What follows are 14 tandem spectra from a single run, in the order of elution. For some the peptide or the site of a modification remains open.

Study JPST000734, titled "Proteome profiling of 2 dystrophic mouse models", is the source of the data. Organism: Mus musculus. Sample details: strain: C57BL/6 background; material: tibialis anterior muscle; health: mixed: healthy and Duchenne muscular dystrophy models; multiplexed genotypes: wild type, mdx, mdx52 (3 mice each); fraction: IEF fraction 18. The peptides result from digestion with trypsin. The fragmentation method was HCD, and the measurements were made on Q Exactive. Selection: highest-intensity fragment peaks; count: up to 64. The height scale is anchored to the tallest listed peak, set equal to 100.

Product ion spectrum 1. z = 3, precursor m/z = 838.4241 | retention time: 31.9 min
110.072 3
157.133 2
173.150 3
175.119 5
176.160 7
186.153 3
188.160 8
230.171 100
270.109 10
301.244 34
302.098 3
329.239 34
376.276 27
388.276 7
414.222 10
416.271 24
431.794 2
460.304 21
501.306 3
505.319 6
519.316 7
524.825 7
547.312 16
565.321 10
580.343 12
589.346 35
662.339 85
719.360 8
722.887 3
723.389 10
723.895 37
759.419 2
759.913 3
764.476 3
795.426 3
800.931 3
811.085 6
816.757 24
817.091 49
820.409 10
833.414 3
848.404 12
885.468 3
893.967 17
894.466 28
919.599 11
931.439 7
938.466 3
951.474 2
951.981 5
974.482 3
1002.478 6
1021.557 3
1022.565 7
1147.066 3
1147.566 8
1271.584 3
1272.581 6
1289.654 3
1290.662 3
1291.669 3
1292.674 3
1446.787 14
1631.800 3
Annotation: y(1) +K[TMT6plex] 376.276, y(2) +E 505.319, y(3) 2+ +K[TMT6plex] 431.794, y(4) +G 919.599, y(4) 2+ 460.304, y(5) 2+ +E 524.825, y(6) 2+ +E 589.346, y(9) +PGD 1446.787, y(9) 2+ 723.895, y(10) 2+ +A 759.419, b(1) +[TMT6plex]-V 329.239, b(2) +S 416.271, b(3) +M 547.312, b(4) +N[Deamidated] 662.339, b(5) +G 719.360, b(6) +E 848.404, y(6)-H2O 2+ 580.343, y(14)-H2O 2+ 974.482, b(7)-CH4SO 931.439, b(8)-CH4SO 1002.478, b(11)-CH4SO 1271.584, a(1) 301.244, a(2) 388.276, a(3) 519.316, a(6) 820.409, parent-CH4SO 3+ 816.757, int. PGD 270.109, int. N[Deamidated]GE 302.098, tag ion 230.171, parent-CH4SO 3+ isotope 817.091, b(11)-CH4SO isotope 1272.581
Rank 1: [TMT6plex]-VSMN[Deamidated]GEM[Oxidation]APGDEEGK[TMT6plex]EK[TMT6plex] with an M+1 precursor
ID confidence: fairly high
Mods: a TMT 6/10/11-plex tag on the N-terminus, deamidation on N4, oxidation on M7, a TMT 6/10/11-plex tag on K15 and a TMT 6/10/11-plex tag on K17
Molecular formula: C96[13C]12H177N22[15N]3O38S2
Cleavages seen: 14 of 16
Order taken from the database: P9-D11

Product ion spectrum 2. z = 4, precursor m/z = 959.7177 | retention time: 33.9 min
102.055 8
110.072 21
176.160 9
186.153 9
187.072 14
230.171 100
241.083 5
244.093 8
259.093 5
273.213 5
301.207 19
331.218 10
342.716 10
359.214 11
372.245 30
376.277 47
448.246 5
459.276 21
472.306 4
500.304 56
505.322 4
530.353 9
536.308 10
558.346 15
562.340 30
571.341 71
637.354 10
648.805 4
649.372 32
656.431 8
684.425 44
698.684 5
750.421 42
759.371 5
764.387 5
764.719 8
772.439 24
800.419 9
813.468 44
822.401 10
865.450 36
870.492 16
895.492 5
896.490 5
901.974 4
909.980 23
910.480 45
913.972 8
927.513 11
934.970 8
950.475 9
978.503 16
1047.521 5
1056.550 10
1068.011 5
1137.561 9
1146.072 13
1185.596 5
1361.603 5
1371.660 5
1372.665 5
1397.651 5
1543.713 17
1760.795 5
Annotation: y(1) +K[TMT6plex] 376.277, y(2) +E 505.322, y(3) +G 562.340, y(4) +S 649.372, y(5) +T 750.421, y(6) +D 865.450, y(13) 2+ 934.970, y(17) 2+ 1146.072, y(17) 3+ 764.387, b(1) +[TMT6plex]-A 301.207, b(2) +A 372.245, b(3) +Q 500.304, b(4) +A 571.341, b(5) +L 684.425, b(6) +E 813.468, b(7) +G 870.492, b(8) +G 927.513, b(9) +E 1056.550, b(10) +E 1185.596, b(12) +AD 1371.660, b(14) +GD 1543.713, y(17)-NH3 2+ 1137.561, b(8)-NH3 910.480, a(1) 273.213, a(3) 472.306, a(5) 656.431, int. EG 187.072, int. EE-H2O 241.083, int. EGG 244.093, int. EE 259.093, imm. E 102.055, imm. H 110.072, tag ion 230.171, y(17) 3+ isotope 764.719, b(12) isotope 1372.665
Rank 1: [TMT6plex]-AAQALEGGEEADGDPTHSK[TMT6plex]DC[Carbamidomethyl]NGSLDTSGEK[TMT6plex] with an M+2 precursor
ID confidence: high
Mods: a TMT 6/10/11-plex tag on the N-terminus, a TMT 6/10/11-plex tag on K19, carbamidomethylation on C21 and a TMT 6/10/11-plex tag on K31
Molecular formula: C148[13C]12H256N41[15N]3O62S
Cleavages seen: 19 of 30
Order taken from the database: A11-D12, G13-D14, P15-S18, K19-L25

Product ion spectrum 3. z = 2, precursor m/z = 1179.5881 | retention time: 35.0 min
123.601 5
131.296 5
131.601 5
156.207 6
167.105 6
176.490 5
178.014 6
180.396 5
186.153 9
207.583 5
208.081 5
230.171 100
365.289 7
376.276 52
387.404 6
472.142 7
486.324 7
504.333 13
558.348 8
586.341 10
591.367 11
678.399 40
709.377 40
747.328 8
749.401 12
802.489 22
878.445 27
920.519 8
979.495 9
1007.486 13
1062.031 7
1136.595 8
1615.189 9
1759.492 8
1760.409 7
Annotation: y(1) +K[TMT6plex] 376.276, y(2) +Q 504.333, y(3) +S 591.367, y(4) +S 678.399, y(6) +LE 920.519, y(8) +SE 1136.595, b(2) +[TMT6plex]-QK[Succinyl] 586.341, b(3) +Y 749.401, b(4) +E 878.445, b(5) +E 1007.486, y(2)-H2O 486.324, a(2) 558.348, a(5) 979.495, tag ion 230.171
Rank 1: [TMT6plex]-QK[Succinyl]YEESQSELESSQK[TMT6plex]
ID confidence: fairly high
Mods: a TMT 6/10/11-plex tag on the N-terminus, succinylation on K2 and a TMT 6/10/11-plex tag on K15
Molecular formula: C94[13C]8H162N22[15N]2O39
Cleavages seen: 10 of 14
Order taken from the database: Q1-K2, S6-Q7, S8-E9, L10-E11

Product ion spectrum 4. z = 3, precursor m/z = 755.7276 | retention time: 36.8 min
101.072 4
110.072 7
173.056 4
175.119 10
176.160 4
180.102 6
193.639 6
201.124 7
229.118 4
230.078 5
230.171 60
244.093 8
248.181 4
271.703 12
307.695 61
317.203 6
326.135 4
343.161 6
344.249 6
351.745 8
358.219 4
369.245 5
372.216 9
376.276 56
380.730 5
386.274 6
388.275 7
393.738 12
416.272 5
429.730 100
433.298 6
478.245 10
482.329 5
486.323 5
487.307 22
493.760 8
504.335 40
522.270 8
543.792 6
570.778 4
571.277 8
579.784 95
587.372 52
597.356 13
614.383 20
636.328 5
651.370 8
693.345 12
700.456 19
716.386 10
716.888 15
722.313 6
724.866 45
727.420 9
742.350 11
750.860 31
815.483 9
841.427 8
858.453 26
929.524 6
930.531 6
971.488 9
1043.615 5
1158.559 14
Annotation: y(1) +K[TMT6plex] 376.276, y(2) +Q 504.335, y(3) +M[Oxidation] 651.370, b(1) +[TMT6plex]-R 386.274, b(1) 2+ 193.639, b(3) +ID 614.383, b(3) 2+ 307.695, b(4) 2+ +E 372.216, b(5) +D 858.453, b(5) 2+ 429.730, b(6) 2+ +Q 493.760, b(7) 2+ +G 522.270, b(8) +D 1158.559, b(8) 2+ 579.784, b(9) 2+ +L 636.328, b(10) 2+ +N 693.345, b(11) 2+ +D 750.860, y(2)-H2O 486.323, y(2)-NH3 487.307, y(3)-CH4SO 587.372, y(4)-CH4SO 700.456, y(5)-CH4SO 815.483, y(6)-CH4SO 929.524, b(2)-NH3 482.329, b(3)-NH3 597.356, b(5)-NH3 841.427, b(8)-H2O 2+ 570.778, b(11)-NH3 2+ 742.350, int. GD 173.056, int. ID-CO 201.124, int. ID 229.118, int. ND 230.078, int. DQ 244.093, int. DLN 343.161, imm. Q 101.072, tag ion 230.171, b(8)-H2O 2+ isotope 571.277, y(6)-CH4SO isotope 930.531
Rank 1: [TMT6plex]-RIDEDQGDLNDLM[Oxidation]QK[TMT6plex] with an M+1 precursor
ID confidence: high
Mods: a TMT 6/10/11-plex tag on the N-terminus, oxidation on M13 and a TMT 6/10/11-plex tag on K15
Molecular formula: C88[13C]8H160N24[15N]2O34S
Cleavages seen: 13 of 14
Order taken from the database: I2-D3

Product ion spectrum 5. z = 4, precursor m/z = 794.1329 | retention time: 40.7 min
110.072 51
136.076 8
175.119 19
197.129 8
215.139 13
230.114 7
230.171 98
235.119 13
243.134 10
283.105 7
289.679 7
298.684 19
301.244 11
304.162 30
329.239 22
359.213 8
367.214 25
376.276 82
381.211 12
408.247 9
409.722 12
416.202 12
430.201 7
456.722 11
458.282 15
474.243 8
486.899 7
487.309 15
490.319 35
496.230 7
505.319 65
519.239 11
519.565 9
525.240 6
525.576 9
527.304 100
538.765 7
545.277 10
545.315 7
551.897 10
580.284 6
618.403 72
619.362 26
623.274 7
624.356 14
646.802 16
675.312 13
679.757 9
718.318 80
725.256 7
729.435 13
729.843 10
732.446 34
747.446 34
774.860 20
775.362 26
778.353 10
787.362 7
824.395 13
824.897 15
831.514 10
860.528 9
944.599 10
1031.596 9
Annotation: y(1) +K[TMT6plex] 376.276, y(2) +E 505.319, y(3) +L 618.403, y(4) +E 747.446, y(5) +L 860.528, y(7) +GN 1031.596, b(1) +[TMT6plex]-V 329.239, b(2) +E 458.282, b(5) 2+ +S[Phospho]PH 430.201, y(2)-H2O 487.309, y(4)-H2O 729.435, b(3)-H3PO4 527.304, b(4)-H3PO4 624.356, b(5)-H3PO4 2+ 381.211, b(6)-H3PO4 2+ 409.722, b(7)-H3PO4 2+ 474.243, b(8)-H3PO4 2+ 538.765, b(10)-H3PO4 2+ 646.802, b(11)-H3PO4 2+ 675.312, b(13)-H3PO4 2+ 787.362, a(1) 301.244, int. LT-H2O 197.129, int. LT 215.139, int. TQ 230.114, int. PH 235.119, int. LE 243.134, imm. H 110.072, tag ion 230.171
Rank 1: [TMT6plex]-VES[Phospho]PHGEETDGHSLTQEGNLELEK[TMT6plex]
ID confidence: high
Mods: a TMT 6/10/11-plex tag on the N-terminus, phosphorylation on S3 and a TMT 6/10/11-plex tag on K24
Molecular formula: C125[13C]8H212N33[15N]2O52P
Cleavages seen: 9 of 23
Order taken from the database: S3-H5, G6-E17, G18-N19

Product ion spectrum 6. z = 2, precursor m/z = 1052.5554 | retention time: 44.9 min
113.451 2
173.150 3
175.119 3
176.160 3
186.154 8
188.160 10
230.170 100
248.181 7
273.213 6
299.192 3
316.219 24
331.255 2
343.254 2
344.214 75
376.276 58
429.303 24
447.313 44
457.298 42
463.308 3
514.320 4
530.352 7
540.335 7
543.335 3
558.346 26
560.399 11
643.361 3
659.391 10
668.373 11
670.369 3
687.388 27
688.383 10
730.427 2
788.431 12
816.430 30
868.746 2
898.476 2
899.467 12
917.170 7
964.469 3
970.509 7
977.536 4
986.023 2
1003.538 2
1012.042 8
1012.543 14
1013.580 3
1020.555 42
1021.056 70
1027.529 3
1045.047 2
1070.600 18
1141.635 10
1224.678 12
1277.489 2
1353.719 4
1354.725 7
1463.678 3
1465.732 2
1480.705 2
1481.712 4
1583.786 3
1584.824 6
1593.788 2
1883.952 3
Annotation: y(1) +K[TMT6plex] 376.276, y(2) +A 447.313, y(3) +I 560.399, y(7) 1013.580, y(8) +G 1070.600, y(9) +A 1141.635, b(1) +[TMT6plex]-N 344.214, b(2) +L 457.298, b(3) +T 558.346, b(4) +E 687.388, b(5) +E 816.430, y(10)-CH4SO 1224.678, y(11)-CH4SO 1353.719, b(3)-H2O 540.335, b(6)-CH4SO 899.467, b(7)-CH4SO 970.509, b(8)-CH4SO 1027.529, b(12)-CH4SO 1480.705, b(13)-CH4SO 1593.788, a(1) 316.219, a(2) 429.303, a(3) 530.352, a(4) 659.391, a(5) 788.431, parent-CH4SO 2+ 1020.555, tag ion 230.170, parent-CH4SO 2+ isotope 1021.056, b(12)-CH4SO isotope 1481.712
Rank 1: [TMT6plex]-NLTEEM[Oxidation]AGLD[Dehydrated]ENIAK[TMT6plex]
ID confidence: medium
Runners-up: [TMT6plex]-NLTEEM[Oxidation]AGLDE[Dehydrated]NIAK[TMT6plex] (very low)

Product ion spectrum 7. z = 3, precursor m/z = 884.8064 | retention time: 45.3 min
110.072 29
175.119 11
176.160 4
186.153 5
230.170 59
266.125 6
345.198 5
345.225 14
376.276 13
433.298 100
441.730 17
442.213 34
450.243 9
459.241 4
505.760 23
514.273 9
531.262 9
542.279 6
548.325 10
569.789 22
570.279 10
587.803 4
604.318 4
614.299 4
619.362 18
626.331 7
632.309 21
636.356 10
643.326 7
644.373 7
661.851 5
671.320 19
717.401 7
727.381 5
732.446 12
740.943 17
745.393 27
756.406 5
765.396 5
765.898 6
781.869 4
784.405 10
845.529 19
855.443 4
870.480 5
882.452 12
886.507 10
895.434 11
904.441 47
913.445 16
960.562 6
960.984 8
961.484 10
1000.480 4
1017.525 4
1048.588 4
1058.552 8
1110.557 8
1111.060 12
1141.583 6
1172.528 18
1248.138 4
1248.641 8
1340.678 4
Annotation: y(1) +K[TMT6plex] 376.276, y(2) +G 433.298, y(3) +D 548.325, y(4) +A 619.362, y(5) +I 732.446, y(6) +I 845.529, y(7) +D 960.562, y(9) 2+ +K[TMT6plex]Y 740.943, y(12) 2+ +SGD 870.480, b(1) +[TMT6plex]-D 345.198, b(2) +D[Dehydrated] 442.213, b(4) +QT 671.320, b(5) +L 784.405, b(6) +E 913.445, b(7) +S 1000.480, b(9) +GD 1172.528, b(10) 2+ +K[TMT6plex] 765.396, b(12) 2+ +YD 904.441, b(13) 2+ +I 960.984, b(14) 2+ +I 1017.525, b(16) 2+ +AD 1110.557, b(6)-H2O 895.434, a(3) 542.279, a(4) 643.326, a(5) 756.406, int. DK[TMT6plex]Y 636.356, tag ion 230.170, b(10) 2+ isotope 765.898, b(13) 2+ isotope 961.484, b(16) 2+ isotope 1111.060
Rank 1: [TMT6plex]-DD[Dehydrated]QTLESGDK[TMT6plex]YDIIADGK[TMT6plex]
ID confidence: fairly high
Mods: a TMT 6/10/11-plex tag on the N-terminus, dehydration on D2, a TMT 6/10/11-plex tag on K10 and a TMT 6/10/11-plex tag on K18
Molecular formula: C107[13C]12H189N24[15N]3O40
Cleavages seen: 15 of 17
Order taken from the database: Q3-T4, G8-D9

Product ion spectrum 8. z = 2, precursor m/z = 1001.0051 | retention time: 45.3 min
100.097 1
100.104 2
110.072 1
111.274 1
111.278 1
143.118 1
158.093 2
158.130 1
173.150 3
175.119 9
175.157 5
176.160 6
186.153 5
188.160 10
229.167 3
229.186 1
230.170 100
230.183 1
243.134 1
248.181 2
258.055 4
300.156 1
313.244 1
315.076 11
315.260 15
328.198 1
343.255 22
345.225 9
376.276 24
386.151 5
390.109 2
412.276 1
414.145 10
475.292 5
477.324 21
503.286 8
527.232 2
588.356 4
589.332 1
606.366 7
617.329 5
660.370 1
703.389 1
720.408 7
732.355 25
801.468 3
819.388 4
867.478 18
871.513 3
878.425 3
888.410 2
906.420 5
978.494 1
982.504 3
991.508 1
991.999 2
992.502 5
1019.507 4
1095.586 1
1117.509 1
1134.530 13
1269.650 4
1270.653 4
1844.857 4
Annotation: y(1) +K[TMT6plex] 376.276, y(2) +T 477.324, y(3) +E 606.366, y(4) +N 720.408, y(5) +F 867.478, y(6) +D 982.504, y(7) +L 1095.586, y(9) +SS 1269.650, b(1) +[TMT6plex]-L 343.255, b(2) +C[Carbamidomethyl] 503.286, b(3) +N 617.329, b(4) +D 732.355, b(5) +S 819.388, b(6) +S 906.420, b(7) +L 1019.507, b(8) +D 1134.530, y(3)-H2O 588.356, y(4)-NH3 703.389, b(6)-H2O 888.410, b(8)-NH3 1117.509, a(1) 315.260, a(2) 475.292, a(3) 589.332, a(6) 878.425, a(7) 991.508, parent-H2O 2+ 991.999, int. C[Carbamidomethyl]ND 390.109, tag ion 230.170, parent-H2O 2+ isotope 992.502, y(9) isotope 1270.653
Rank 1: [TMT6plex]-LC[Carbamidomethyl]NDSSLDFNETK[TMT6plex]
ID confidence: high
Mods: a TMT 6/10/11-plex tag on the N-terminus, carbamidomethylation on C2 and a TMT 6/10/11-plex tag on K13
Molecular formula: C79[13C]8H139N19[15N]2O30S
Cleavages seen: 12 of 12
Order taken from the database: none

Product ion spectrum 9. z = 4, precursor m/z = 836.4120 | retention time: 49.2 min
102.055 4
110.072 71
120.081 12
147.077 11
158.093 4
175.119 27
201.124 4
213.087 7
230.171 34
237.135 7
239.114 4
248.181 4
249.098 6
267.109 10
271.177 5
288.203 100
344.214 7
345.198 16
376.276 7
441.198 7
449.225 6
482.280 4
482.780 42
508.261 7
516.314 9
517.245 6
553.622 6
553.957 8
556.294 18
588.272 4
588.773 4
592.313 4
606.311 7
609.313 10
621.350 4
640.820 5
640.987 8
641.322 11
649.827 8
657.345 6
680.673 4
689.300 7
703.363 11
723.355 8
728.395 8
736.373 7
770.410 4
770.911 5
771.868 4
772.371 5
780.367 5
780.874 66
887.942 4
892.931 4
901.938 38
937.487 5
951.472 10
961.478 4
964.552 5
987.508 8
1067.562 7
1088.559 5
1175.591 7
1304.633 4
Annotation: y(1) +R 175.119, y(2) +I 288.203, y(4) +ID 516.314, y(6) +PN[Deamidated] 728.395, y(9) +GTT 987.508, y(10) +T 1088.559, y(11) +S 1175.591, y(12) +E 1304.633, b(1) +[TMT6plex]-D 345.198, b(4) +K[TMT6plex]FD 964.552, b(4) 2+ 482.780, b(6) 2+ +SC[Carbamidomethyl] 606.311, b(7) 2+ +S 649.827, b(8) 2+ +F 723.355, b(9) 2+ +D 780.874, b(11) 2+ +LE 901.938, b(12) 2+ +V 951.472, y(1)-NH3 158.093, y(2)-NH3 271.177, b(7)-H2O 2+ 640.820, b(9)-H2O 2+ 771.868, b(11)-H2O 2+ 892.931, int. PN[Deamidated] 213.087, int. VH 237.135, int. HE-CO 239.114, int. HE-H2O 249.098, int. HE 267.109, int. PN[Deamidated]ID 441.198, imm. E 102.055, imm. H 110.072, imm. F 120.081, tag ion 230.171, b(9)-H2O 2+ isotope 772.371
Rank 1: [TMT6plex]-DK[TMT6plex]FDSC[Carbamidomethyl]SFDLEVHESTGTTPN[Deamidated]IDIR
ID confidence: high
Mods: a TMT 6/10/11-plex tag on the N-terminus, a TMT 6/10/11-plex tag on K2, carbamidomethylation on C6 and deamidation on N21
Molecular formula: C138[13C]8H226N34[15N]2O51S
Cleavages seen: 16 of 24
Order taken from the database: K2-D4, S5-C6, L10-E11, G17-T19, P20-N21, I22-D23

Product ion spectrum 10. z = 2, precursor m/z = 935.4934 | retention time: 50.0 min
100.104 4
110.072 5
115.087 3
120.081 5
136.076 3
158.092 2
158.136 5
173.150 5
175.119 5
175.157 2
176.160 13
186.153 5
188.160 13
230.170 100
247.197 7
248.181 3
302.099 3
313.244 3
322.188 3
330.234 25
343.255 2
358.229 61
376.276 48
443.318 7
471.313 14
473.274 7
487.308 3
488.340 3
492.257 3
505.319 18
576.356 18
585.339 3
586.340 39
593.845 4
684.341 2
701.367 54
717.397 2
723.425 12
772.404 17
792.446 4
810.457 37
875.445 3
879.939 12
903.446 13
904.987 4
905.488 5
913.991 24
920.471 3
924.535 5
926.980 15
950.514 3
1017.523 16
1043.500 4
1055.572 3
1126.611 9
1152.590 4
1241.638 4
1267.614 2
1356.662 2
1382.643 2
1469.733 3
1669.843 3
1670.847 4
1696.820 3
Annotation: y(1) +K[TMT6plex] 376.276, y(2) +E 505.319, y(3) +A 576.356, y(4) +F 723.425, y(5) +S 810.457, b(1) +[TMT6plex]-Q 358.229, b(2) +I 471.313, b(3) +D 586.340, b(4) +D 701.367, b(5) +A 772.404, b(6) +M 903.446, y(2)-H2O 487.308, y(5)-H2O 792.446, b(4)-NH3 684.341, a(1) 330.234, a(2) 443.318, a(6) 875.445, int. DDA 302.099, imm. F 120.081, tag ion 230.170
Rank 1: [TMT6plex]-QIDDAMRSFAEK[TMT6plex] with an M+1 precursor
ID confidence: fairly high
Mods: a TMT 6/10/11-plex tag on the N-terminus and a TMT 6/10/11-plex tag on K12
Molecular formula: C75[13C]8H135N19[15N]2O25S
Cleavages seen: 11 of 11
Order taken from the database: none

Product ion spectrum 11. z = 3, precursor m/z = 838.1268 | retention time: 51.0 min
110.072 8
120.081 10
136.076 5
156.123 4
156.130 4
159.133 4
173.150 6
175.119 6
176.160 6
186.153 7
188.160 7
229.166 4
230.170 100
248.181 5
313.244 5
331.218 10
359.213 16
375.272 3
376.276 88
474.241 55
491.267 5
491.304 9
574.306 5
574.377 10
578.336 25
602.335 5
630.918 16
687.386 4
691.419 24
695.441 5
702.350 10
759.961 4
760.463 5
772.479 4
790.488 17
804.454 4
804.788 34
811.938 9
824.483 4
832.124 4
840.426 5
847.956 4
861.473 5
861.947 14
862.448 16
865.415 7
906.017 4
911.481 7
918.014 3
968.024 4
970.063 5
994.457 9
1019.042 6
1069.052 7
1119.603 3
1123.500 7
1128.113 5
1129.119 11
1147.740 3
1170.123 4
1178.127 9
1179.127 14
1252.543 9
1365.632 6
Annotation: y(1) +K[TMT6plex] 376.276, y(2) +D 491.304, y(3) +S 578.336, y(4) +L 691.419, y(5) +V 790.488, y(6) +K[TMT6plex] 1147.740, y(6) 2+ 574.377, y(7) 2+ +I 630.918, y(8) 2+ +E 695.441, y(9) 2+ +E 759.961, y(10) 2+ +E 824.483, y(11) 2+ +Y 906.017, b(1) +[TMT6plex]-E 359.213, b(2) +D 474.241, b(3) +K[Succinyl] 702.350, b(4) +Y 865.415, b(5) +E 994.457, b(6) +E 1123.500, b(7) +E 1252.543, b(8) +I 1365.632, b(9) 2+ +K[TMT6plex] 861.947, b(10) 2+ +V 911.481, b(11) 2+ +L 968.024, b(13) 2+ +SD 1069.052, y(5)-H2O 772.479, a(1) 331.218, parent-H2O 3+ 832.124, imm. Y 136.076, tag ion 230.170, y(9) 2+ isotope 760.463, b(9) 2+ isotope 862.448
Rank 1: [TMT6plex]-EDK[Succinyl]YEEEIK[TMT6plex]VLSDK[TMT6plex]
ID confidence: fairly high
Mods: a TMT 6/10/11-plex tag on the N-terminus, succinylation on K3, a TMT 6/10/11-plex tag on K9 and a TMT 6/10/11-plex tag on K14
Molecular formula: C103[13C]12H185N20[15N]3O38
Cleavages seen: 13 of 13
Order taken from the database: none

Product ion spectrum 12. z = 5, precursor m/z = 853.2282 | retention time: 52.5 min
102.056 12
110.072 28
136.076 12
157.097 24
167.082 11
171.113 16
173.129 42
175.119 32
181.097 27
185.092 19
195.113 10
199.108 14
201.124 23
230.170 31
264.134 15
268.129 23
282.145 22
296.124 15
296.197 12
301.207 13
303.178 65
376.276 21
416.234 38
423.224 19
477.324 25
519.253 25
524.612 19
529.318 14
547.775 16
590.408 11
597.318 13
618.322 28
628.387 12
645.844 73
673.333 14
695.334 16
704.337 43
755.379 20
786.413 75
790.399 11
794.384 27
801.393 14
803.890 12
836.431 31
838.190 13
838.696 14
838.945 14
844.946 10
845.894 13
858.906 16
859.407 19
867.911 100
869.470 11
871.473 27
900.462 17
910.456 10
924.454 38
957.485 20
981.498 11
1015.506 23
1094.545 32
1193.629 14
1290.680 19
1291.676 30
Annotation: y(1) +R 175.119, y(3) +AG 303.178, y(5) +TD 519.253, y(6) +V 618.322, y(7) +H 755.379, y(11) 1193.629, y(11) 2+ 597.318, y(12) +P 1290.680, y(12) 2+ 645.844, y(15) 2+ +PPS 786.413, y(15) 3+ 524.612, b(1) +[TMT6plex]-A 301.207, b(4) +ENE 673.333, b(6) +AG 801.393, b(7) +V 900.462, b(8) +G 957.485, b(9) +H 1094.545, b(9) 2+ 547.775, b(12) 2+ +PSE 704.337, b(15) 2+ +PTE 867.911, b(16) 2+ +I 924.454, b(12)-H2O 2+ 695.334, b(14)-H2O 2+ 794.384, b(15)-H2O 2+ 858.906, b(18)-H2O 2+ 1015.506, int. GV 157.097, int. PS-H2O 167.082, int. PT-CO 171.113, int. LS-CO 173.129, int. PT-H2O 181.097, int. PS 185.092, int. PP 195.113, int. PT 199.108, int. LS 201.124, int. SPP-H2O 264.134, int. SPP 282.145, int. PPLD 423.224, imm. E 102.056, imm. H 110.072, tag ion 230.170, b(15)-H2O 2+ isotope 859.407, y(12) isotope 1291.676
Rank 1: [TMT6plex]-AENEAGVGHPSEPTEILSIEDPTSPPSPPLDLHVTDAGR with an M+1 precursor
ID confidence: fairly high
Mods: a TMT 6/10/11-plex tag on the N-terminus
Molecular formula: C181[13C]4H291N48[15N]O66
Cleavages seen: 17 of 38
Order taken from the database: E2-E4, A5-G6, P10-E12, P13-E15, L17-S24, P25-S27, P29-L32, T35-D36, A37-G38

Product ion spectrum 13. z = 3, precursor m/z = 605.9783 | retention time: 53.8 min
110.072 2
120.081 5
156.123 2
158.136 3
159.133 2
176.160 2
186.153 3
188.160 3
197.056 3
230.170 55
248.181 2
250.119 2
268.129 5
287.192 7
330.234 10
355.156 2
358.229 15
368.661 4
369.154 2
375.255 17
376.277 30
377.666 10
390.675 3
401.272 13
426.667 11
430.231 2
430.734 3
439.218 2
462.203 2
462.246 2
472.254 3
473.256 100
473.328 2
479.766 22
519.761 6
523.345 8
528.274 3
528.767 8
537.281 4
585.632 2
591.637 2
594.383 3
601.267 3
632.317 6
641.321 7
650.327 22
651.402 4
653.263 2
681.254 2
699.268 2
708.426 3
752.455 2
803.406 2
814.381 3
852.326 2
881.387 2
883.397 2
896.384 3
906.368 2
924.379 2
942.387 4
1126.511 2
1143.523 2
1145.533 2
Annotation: y(1) +K[TMT6plex] 376.277, y(2) +F 523.345, y(3) +A 594.383, y(4) +G 651.402, y(5) +T 752.455, b(1) +[TMT6plex]-G 287.192, b(2) +A 358.229, b(3) +D 473.256, b(6) +PE[Cation:Ca]D 852.326, a(2) 330.234, imm. F 120.081, tag ion 230.170
Rank 1: [TMT6plex]-GADPEDVITGAFK[TMT6plex] + a calcium ion in place of two protons (+37.947 Da) (site open)
ID confidence: fairly high

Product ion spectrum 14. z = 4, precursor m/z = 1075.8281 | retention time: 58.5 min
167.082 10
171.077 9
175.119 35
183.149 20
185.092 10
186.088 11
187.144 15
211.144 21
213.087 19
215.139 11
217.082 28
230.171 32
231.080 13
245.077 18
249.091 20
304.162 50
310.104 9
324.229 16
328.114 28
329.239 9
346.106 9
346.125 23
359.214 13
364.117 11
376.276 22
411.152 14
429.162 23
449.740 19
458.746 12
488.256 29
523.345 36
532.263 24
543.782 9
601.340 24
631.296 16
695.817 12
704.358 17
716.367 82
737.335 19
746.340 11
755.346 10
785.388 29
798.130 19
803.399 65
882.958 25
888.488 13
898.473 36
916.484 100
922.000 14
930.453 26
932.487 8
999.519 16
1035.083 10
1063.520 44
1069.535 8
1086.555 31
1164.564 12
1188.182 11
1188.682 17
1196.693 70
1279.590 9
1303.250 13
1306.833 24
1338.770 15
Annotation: y(1) +R 175.119, y(2) +E 304.162, y(6) 704.358, y(8) +PE 930.453, y(9) +R 1086.555, y(9) 2+ 543.782, y(14) 2+ 922.000, y(16) 2+ +IL 1035.083, y(19) 2+ +PIL 1196.693, y(19) 3+ 798.130, y(21) 2+ +NV 1303.250, y(22) 2+ +A 1338.770, b(1) +[TMT6plex]-E 359.214, b(2) +E 488.256, b(3) +L 601.340, b(4) +D 716.367, b(5) +S 803.399, b(6) +L 916.484, b(7) +M[Oxidation] 1063.520, b(8) +T 1164.564, b(9) +D 1279.590, y(9)-NH3 1069.535, y(19)-NH3 2+ 1188.182, b(5)-H2O 785.388, b(6)-H2O 898.473, b(7)-CH4SO 999.519, a(6) 888.488, int. PI-CO 183.149, int. AN 186.088, int. TI-CO 187.144, int. PI 211.144, int. TI 215.139, int. TD 217.082, int. M[Oxidation]T-H2O 231.080, int. DE 245.077, int. M[Oxidation]T 249.091, int. PIL 324.229, int. TDE-H2O 328.114, int. M[Oxidation]TD-H2O 346.106, int. TDE 346.125, int. M[Oxidation]TD 364.117, tag ion 230.171, y(19)-NH3 2+ isotope 1188.682
Rank 1: [TMT6plex]-EELDSLM[Oxidation]TDETIANVPILILGNK[TMT6plex]IDRPEAISEER with an M+2 precursor
ID confidence: high
Mods: a TMT 6/10/11-plex tag on the N-terminus, oxidation on M7 and a TMT 6/10/11-plex tag on K23
Molecular formula: C180[13C]8H315N45[15N]2O64S
Cleavages seen: 19 of 33
Order taken from the database: E10-I12, N14-V15, P16-L18, G21-D25, P27-E28, A29-E32